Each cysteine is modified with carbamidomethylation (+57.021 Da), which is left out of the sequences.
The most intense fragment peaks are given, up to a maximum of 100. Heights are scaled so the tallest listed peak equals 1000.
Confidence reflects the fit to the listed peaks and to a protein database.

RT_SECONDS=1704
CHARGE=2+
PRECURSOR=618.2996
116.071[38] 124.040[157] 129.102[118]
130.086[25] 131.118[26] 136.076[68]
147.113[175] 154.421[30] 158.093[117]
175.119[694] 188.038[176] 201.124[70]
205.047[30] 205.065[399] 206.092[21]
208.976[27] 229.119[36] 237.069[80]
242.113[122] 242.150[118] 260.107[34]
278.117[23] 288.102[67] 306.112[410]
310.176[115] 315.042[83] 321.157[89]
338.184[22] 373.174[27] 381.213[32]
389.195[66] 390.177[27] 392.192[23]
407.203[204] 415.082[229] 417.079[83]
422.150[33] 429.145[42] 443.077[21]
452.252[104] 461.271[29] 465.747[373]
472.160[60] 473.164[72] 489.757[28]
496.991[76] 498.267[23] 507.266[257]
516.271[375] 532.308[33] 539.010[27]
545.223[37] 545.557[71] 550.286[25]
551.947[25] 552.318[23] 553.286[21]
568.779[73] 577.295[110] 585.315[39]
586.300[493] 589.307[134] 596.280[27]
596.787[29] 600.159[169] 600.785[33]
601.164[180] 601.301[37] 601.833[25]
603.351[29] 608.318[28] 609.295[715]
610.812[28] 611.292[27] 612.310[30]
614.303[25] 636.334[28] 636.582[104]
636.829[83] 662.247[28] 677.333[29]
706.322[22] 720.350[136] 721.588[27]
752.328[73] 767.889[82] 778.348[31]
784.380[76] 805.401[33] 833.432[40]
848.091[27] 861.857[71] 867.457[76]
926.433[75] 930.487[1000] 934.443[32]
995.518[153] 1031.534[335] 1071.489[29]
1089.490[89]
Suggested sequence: GM[+15.9949]TPLMHAAYK, 0.99
Theoretical neutral mass: 1234.5839 Da | Share of listed intensity explained: 52% | Bond coverage: 9 of 10 | Protein match: Ankyrin repeat and MYND domain-containing protein 2 (ANKMY2, Q8IV38) | Precursor neutral mass: 1234.585 Da | Order not shown by the fragments: G1-M2
Peaks accounted for:
y1-H2O	129.102
y1-NH3	130.086
Imm-Y	136.076
y1	147.113
b2	205.065
b3-CH4SO	242.113
a3	278.117
b3-H2O	288.102
b3	306.112
y2	310.176
y3	381.213
y4	452.252
y8²⁺	465.747
y9-H2O²⁺	507.266
y9²⁺	516.271
precursor-CH4SO²⁺	586.300
y5	589.307
precursor-H2O²⁺	609.295
y6	720.350
y7	833.432
y8	930.487
y9	1031.534
b10	1089.490

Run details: Sample source (organism): Homo sapiens. Note that fragmentation was by HCD.